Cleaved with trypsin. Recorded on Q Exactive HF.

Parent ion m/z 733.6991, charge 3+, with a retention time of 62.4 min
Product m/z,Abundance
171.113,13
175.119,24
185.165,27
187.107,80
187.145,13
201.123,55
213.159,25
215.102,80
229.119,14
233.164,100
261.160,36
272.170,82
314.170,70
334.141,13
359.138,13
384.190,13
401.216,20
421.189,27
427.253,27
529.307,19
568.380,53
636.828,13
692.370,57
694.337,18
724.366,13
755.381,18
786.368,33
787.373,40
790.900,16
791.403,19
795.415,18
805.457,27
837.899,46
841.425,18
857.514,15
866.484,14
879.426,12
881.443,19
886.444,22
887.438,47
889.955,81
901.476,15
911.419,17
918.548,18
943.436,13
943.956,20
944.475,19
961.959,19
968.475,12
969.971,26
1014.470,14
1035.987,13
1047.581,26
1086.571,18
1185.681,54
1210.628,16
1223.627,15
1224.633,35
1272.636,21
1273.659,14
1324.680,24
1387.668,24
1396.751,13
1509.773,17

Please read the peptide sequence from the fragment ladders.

The neutral mass of the precursor (m/z 733.6991, 3+) is 2198.075 Da.

From the C-terminus, the y series, with water plus one proton (19.018) as its origin:
y1 175.119: +156.101 = R
y2 272.170: +97.051 = P
y3 401.216: +129.046 = E
y4 529.307: +128.091 = K
y5 692.370: +163.063 = Y
y6 805.457: +113.087 = L/I
y7 918.548: +113.091 = L/I
y8 1047.581: +129.033 = E
y9 1210.628: +163.047 = Y
y10 1324.680: +114.052 = N
y12 1509.773: +185.093 = a gap that fits A + N, or G + Q (order open)
From the final y ion to the whole peptide (MH+): 689.31 = an open gap

Reading the b ions from the N-terminus, with a proton (1.007) as the start:
b2 261.160: +260.153 = a gap that fits F + L/I (order open)
b3 421.189: +160.029 = C(+57.02)

The complement of y 1509.773 lies 269.13 from b 421.189: an open gap

Reading, N- to C-terminus: [260.153 Da]C(cam)[269.13 Da][185.093 Da]NYELLYKEPR (unresolved stretches are given as masses). L stands for leucine or isoleucine, which have the same mass.

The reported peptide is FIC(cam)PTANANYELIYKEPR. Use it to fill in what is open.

260.153: FI, 260.152 by calculation
269.13: PTA, 269.138 by calculation
185.093: NA, 185.080 by calculation
Calculated mass 2198.083 Da; observed 2198.075 Da.

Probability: 0.99
Peak assignments: 175.119 = y_1 | 233.164 = a_2 | 261.160 = b_2 | 272.170 = y_2 | 359.138 = C(cam)PT internal | 384.190 = y_3-NH3 | 401.216 = y_3 | 421.189 = b_3 | 529.307 = y_4 | 692.370 = y_5 | 755.381 = y_12²⁺ | 786.368 = b_7-H2O | 790.900 = y_13²⁺ | 791.403 = y_13²⁺ M+1 | 805.457 = y_6 | 841.425 = y_14²⁺ | 881.443 = y_15-NH3²⁺ | 889.955 = y_15²⁺ | 918.548 = y_7 | 969.971 = y_16²⁺ | 1047.581 = y_8 | 1210.628 = y_9 | 1324.680 = y_10 | 1509.773 = y_12
Likely interfering peptide: DVVLVTWDGENDTTSPPVKK/3 at m/z 734.04, with 215.102 = b_2 | 314.170 = b_3 | 427.253 = b_4 | 568.380 = y_5 | 1086.571 = y_10 | 1272.636 = y_12 | 1387.668 = y_13